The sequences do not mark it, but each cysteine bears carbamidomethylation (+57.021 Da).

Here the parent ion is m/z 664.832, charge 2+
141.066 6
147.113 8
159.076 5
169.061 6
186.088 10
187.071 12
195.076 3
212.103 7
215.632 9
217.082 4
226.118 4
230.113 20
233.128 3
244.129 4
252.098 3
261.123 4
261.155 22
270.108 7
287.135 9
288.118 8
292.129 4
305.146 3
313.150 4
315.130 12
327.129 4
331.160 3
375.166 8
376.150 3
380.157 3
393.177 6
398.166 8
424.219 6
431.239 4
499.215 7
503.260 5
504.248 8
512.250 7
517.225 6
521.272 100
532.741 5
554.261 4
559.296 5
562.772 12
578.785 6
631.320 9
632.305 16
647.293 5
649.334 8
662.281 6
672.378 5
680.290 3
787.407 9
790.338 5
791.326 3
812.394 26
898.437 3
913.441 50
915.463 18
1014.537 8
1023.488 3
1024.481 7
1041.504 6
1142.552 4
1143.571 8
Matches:
  GQEVQDLQQQR (confidence 99%)
Chemical formula: C53H89N19O21 | Share of listed intensity explained: 17% | Bonds covered: 7 of 10 | Neutral mass: 1327.649 Da
Peaks accounted for: 169.061 (b2-17), 186.088 (b2), 287.135 (a3), 315.130 (b3), 431.239 (y3), 559.296 (y4), 672.378 (y5), 787.407 (y6), 898.437 (b8), 915.463 (y7), 1014.537 (y8), 1143.571 (y9)
Probably mixed in: ADTQTYQPYNK/2 at m/z 664.81, with 147.113 (y1), 187.071 (b2), 261.155 (y2), 288.118 (b3), 424.219 (y3), 517.225 (b5), 521.272 (y4), 649.334 (y5), 680.290 (b6), 812.394 (y6), 913.441 (y7), 1041.504 (y8), 1142.552 (y9)

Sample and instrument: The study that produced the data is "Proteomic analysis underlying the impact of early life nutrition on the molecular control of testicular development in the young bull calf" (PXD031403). organism=Bos taurus. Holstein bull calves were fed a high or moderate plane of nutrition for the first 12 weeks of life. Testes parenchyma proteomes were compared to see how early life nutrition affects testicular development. Sample details: material: testes parenchyma. Protease for the digest: trypsin. Spectra were recorded on Q Exactive using HCD fragmentation.